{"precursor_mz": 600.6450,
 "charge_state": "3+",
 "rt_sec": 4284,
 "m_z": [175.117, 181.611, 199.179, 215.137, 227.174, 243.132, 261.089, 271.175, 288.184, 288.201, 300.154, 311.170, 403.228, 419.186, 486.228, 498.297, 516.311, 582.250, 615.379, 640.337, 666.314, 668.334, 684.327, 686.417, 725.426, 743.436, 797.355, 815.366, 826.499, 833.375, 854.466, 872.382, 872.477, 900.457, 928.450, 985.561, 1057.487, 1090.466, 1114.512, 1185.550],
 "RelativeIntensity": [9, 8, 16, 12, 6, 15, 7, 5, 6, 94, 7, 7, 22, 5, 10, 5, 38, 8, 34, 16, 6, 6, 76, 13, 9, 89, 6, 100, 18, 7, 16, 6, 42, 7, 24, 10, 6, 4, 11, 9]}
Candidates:
- ERAEIS(-h2o)M(ox)LEGAVLDIR - 0.80
Observed mass: 1798.913 Da
Fragment annotation:
ion	m/z
y_1	175.117
int(EI-CO)	215.137
int(EI)	243.132
y_2-NH3	271.175
y_2	288.201
int(LEG)	300.154
y_3	403.228
b_4	486.228
y_4-H2O	498.297
y_4	516.311
y_5	615.379
a_6	640.337
b_6	668.334
y_6	686.417
y_7-H2O	725.426
y_7	743.436
b_7-H2O	797.355
b_7	815.366
y_8-H2O	854.466
y_8	872.477
a_8	900.457
b_8	928.450
y_9	985.561
b_9	1057.487
b_10	1114.512
b_11	1185.550

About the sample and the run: The sample derives from Mus musculus. Conditions of this sample: material: neutrophils; treatment: fMLP; bait GST-Rac1-G15A; extract: GST-Rac1-G15A pull-down, high-pH reversed-phase fractions. Peptides were generated by digestion with trypsin. MS2 spectra: HCD, acquired on Orbitrap Fusion Lumos.